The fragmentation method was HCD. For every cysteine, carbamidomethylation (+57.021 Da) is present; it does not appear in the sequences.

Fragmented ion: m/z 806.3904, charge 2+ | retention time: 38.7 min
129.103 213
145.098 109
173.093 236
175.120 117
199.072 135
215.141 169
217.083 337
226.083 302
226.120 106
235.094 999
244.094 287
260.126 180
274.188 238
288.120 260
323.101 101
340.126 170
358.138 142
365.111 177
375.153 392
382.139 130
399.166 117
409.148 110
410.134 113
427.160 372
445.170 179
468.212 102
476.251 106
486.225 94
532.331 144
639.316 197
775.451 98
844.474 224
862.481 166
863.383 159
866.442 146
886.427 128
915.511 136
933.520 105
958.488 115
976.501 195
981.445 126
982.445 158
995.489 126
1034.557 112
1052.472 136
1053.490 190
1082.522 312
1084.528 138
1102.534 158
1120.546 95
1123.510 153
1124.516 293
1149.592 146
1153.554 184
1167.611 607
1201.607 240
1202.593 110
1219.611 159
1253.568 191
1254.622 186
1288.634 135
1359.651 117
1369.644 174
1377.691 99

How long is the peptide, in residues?
Its length is 16 residues.

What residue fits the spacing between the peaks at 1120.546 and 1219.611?
The step is 99.065; valine (V) has residue mass 99.068 and matches it.

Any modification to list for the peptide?
No modifications to list.

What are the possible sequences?
1. ENNSPALHIGSVSATD [0.99]

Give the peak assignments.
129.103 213 ?
145.098 109 int. AT-CO
173.093 236 int. AT
175.120 117 ?
199.072 135 ?
215.141 169 ?
217.083 337 y2-H2O
226.083 302 b2-H2O
226.120 106 ?
235.094 999 y2
244.094 287 b2
260.126 180 int. SAT
274.188 238 ?
288.120 260 y3-H2O
323.101 101 ?
340.126 170 b3-H2O
358.138 142 b3
365.111 177 ?
375.153 392 y4-H2O
382.139 130 ?
399.166 117 ?
409.148 110 ?
410.134 113 ?
427.160 372 b4-H2O
445.170 179 b4
468.212 102 ?
476.251 106 ?
486.225 94 ?
532.331 144 int. PALHI
639.316 197 ?
775.451 98 ?
844.474 224 ?
862.481 166 ?
863.383 159 ?
866.442 146 ?
886.427 128 y9
915.511 136 ?
933.520 105 ?
958.488 115 b9-H2O
976.501 195 b9
981.445 126 ?
982.445 158 ?
995.489 126 ?
1034.557 112 ?
1052.472 136 ?
1053.490 190 ?
1082.522 312 ?
1084.528 138 ?
1102.534 158 b11-H2O
1120.546 95 b11
1123.510 153 ?
1124.516 293 ?
1149.592 146 y12-H2O
1153.554 184 ?
1167.611 607 y12
1201.607 240 b12-H2O
1202.593 110 b12-NH3
1219.611 159 b12
1253.568 191 ?
1254.622 186 y13
1288.634 135 b13-H2O
1359.651 117 ?
1369.644 174 ?
1377.691 99 b14

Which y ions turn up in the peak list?
y2, y9, y12 and y13.

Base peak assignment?
m/z 235.094 is due to y2, that is, the last 2 residues (TD), charge 1+.

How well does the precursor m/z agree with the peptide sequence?
From the calculated m/z, 806.3841, an error of +7.8 ppm follows.